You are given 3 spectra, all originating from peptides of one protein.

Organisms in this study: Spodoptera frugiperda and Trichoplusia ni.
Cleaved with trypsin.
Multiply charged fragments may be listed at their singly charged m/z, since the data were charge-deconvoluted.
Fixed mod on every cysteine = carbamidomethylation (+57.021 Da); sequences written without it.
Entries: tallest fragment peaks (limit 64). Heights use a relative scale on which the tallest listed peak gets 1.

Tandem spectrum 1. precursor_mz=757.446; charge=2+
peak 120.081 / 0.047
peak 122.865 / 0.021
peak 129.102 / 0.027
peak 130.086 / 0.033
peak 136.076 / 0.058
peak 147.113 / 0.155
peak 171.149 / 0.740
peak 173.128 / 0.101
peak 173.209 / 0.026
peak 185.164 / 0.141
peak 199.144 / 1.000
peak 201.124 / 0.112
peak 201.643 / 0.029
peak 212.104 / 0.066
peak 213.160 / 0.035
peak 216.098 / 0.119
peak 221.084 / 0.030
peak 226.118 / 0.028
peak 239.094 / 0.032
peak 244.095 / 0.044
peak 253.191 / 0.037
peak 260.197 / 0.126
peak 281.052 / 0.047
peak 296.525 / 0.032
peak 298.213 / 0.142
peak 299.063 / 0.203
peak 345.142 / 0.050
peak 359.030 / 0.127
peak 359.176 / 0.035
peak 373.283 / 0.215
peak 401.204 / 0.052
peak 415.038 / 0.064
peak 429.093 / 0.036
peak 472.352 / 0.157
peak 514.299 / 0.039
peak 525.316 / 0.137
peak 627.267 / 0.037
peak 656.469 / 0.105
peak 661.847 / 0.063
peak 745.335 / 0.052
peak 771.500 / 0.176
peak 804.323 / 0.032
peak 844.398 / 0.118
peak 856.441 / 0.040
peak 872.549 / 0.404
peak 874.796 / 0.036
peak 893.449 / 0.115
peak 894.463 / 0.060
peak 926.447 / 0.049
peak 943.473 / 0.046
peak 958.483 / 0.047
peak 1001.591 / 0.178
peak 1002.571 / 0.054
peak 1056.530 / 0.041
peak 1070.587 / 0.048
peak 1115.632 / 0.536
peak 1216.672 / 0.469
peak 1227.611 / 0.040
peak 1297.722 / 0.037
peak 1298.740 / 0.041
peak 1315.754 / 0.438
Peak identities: 147.113 = y1 +K | 260.197 = y2 +I | 373.283 = y3 +L | 472.352 = y4 +V | 656.469 = y6 +AL | 771.500 = y7 +D | 872.549 = y8 +T | 1001.591 = y9 +E | 1115.632 = y10 +N | 1216.672 = y11 +T | 1315.754 = y12 +V | 199.144 = b2 +VV | 298.213 = b3 +V | 129.102 = y1-H2O | 130.086 = y1-NH3 | 1297.722 = y12-H2O | 1298.740 = y12-NH3 | 171.149 = a2 | 173.128 = internal VT-CO | 185.164 = internal LV-CO | 201.124 = internal VT | 213.160 = internal LV | 216.098 = internal TN | 244.095 = internal NE | 345.142 = internal TNE | 401.204 = internal TDAL
Best hit: VVVTNETDALVLIK, 0.99

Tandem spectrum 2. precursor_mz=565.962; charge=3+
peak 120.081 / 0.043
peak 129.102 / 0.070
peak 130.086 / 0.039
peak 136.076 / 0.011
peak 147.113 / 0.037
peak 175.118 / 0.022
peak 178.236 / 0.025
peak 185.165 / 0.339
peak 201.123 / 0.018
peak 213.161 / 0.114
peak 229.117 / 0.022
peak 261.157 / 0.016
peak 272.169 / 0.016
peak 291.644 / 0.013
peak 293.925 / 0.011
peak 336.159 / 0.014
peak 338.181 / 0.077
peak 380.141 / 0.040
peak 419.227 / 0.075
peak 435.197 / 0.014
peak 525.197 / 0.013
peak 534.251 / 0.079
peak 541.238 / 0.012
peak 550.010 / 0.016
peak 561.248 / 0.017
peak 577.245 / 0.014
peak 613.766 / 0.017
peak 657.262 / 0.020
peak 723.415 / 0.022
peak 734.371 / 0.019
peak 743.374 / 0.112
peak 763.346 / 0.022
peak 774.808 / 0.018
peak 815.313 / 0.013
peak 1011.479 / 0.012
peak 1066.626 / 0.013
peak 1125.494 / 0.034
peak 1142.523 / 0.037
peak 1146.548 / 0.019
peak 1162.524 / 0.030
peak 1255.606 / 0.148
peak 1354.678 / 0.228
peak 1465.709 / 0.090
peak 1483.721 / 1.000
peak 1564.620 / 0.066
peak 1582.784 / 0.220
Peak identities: 175.118 = y1 +R | 338.181 = y2 +Y | 1142.523 = y8 | 1255.606 = y9 +L | 1354.678 = y10 +V | 1483.721 = y11 +E | 1582.784 = y12 +V | 213.161 = b2 +LV | 1125.494 = y8-NH3 | 1465.709 = y11-H2O | 185.165 = a2 | 201.123 = internal VE-CO | 229.117 = internal VE | 120.081 = Imm-F | 136.076 = Imm-Y
Best hit: LVEVLNFEREEYR, 0.99

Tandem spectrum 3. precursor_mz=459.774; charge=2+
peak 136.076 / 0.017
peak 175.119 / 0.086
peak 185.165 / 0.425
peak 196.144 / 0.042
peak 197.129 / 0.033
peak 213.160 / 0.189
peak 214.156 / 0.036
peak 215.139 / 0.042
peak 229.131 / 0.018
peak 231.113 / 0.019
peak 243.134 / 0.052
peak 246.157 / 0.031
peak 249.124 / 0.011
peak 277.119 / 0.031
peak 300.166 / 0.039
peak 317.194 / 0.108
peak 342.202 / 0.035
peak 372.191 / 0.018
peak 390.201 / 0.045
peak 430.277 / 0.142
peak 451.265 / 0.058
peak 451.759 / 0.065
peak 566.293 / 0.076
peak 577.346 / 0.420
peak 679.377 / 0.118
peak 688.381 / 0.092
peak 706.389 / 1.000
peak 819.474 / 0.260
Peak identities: 175.119 = y1 +R | 246.157 = y2 +A | 317.194 = y3 +A | 430.277 = y4 +I | 577.346 = y5 +F | 706.389 = y6 +E | 819.474 = y7 +L | 213.160 = b2 +VL | 342.202 = b3 +E | 229.131 = y2-NH3 | 300.166 = y3-NH3 | 688.381 = y6-H2O | 185.165 = a2 | 451.265 = parent-NH3²⁺ | 215.139 = internal LE-CO | 243.134 = internal LE | 249.124 = internal EF-CO | 277.119 = internal EF | 372.191 = internal LEF-H2O | 390.201 = internal LEF
Best hit: VLEFIAAR, 0.99

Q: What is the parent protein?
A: Myosin-IB isoform X1 (LOC113492074, A0A7E5VA48, Trichoplusia ni).

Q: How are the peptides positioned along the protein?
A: VLEFIAAR (183-190), LVEVLNFEREEYR (724-736), VVVTNETDALVLIK (1003-1016).

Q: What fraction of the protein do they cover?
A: 35/1097 residues (3%).